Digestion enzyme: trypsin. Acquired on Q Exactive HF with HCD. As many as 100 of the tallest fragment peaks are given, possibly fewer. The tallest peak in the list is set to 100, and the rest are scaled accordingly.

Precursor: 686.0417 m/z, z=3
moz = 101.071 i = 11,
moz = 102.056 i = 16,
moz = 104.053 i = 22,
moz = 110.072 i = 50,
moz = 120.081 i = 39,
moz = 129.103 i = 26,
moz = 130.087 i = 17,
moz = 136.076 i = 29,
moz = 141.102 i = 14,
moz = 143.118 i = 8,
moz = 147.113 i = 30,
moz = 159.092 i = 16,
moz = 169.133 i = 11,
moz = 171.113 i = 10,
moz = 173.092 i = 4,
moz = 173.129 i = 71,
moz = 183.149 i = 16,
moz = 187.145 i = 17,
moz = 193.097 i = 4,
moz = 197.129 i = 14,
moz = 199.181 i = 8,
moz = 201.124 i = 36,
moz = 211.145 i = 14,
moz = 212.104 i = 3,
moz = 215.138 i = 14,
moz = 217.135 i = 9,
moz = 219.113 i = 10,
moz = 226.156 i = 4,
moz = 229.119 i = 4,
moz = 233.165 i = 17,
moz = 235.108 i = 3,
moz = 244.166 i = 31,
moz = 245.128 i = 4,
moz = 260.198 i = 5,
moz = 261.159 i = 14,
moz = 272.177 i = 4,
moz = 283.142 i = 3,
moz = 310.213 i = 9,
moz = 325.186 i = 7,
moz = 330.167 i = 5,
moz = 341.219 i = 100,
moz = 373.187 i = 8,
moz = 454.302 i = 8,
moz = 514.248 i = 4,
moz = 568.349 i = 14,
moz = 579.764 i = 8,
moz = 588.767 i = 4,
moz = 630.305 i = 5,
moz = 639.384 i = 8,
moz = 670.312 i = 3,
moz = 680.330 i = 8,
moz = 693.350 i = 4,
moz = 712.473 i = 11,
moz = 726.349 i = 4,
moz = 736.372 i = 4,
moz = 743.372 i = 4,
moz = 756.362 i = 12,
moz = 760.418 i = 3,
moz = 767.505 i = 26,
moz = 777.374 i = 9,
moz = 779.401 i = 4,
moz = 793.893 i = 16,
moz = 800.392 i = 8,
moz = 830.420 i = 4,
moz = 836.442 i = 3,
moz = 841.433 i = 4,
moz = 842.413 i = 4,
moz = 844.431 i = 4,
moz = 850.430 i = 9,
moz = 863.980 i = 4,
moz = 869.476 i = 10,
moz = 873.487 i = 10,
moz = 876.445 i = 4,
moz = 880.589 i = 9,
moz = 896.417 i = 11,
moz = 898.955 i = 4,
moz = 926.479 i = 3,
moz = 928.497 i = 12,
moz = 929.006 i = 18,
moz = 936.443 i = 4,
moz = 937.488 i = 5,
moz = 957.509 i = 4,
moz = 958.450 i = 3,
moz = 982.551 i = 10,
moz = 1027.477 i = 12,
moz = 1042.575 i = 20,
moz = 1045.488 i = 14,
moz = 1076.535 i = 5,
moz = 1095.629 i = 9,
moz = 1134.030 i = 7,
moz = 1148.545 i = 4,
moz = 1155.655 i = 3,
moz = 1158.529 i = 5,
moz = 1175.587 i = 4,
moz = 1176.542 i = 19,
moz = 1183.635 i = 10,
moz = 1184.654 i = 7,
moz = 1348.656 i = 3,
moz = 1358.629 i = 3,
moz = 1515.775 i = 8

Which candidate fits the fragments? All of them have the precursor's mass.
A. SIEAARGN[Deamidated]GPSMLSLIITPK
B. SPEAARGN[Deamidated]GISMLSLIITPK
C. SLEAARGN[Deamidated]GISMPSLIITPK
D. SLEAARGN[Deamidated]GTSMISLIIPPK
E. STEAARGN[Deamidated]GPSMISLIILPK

Best fit: D
The counts of b and y ions that match are 8 for A, 3 for B, 8 for C, 15 for D and 4 for E.

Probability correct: 0.95
Assignments: 102.056 = imm. E; 104.053 = imm. M; 129.103 = y1-18; 130.087 = y1-17; 147.113 = y1; 171.113 = y3^2; 173.129 = a2; 201.124 = b2; 226.156 = y2-18; 244.166 = y2; 330.167 = b3; 341.219 = y3; 454.302 = y4; 514.248 = b11-18^2; 579.764 = b12-18^2; 588.767 = b12^2; 736.372 = b15-18^2; 767.505 = y7; 800.392 = b8; 863.980 = y17^2; 880.589 = y8; 928.497 = y18^2; 929.006 = y18^2 M+1; 1027.477 = b11-18; 1045.488 = b11; 1148.545 = a12; 1158.529 = b12-18; 1176.542 = b12; 1358.629 = b14-18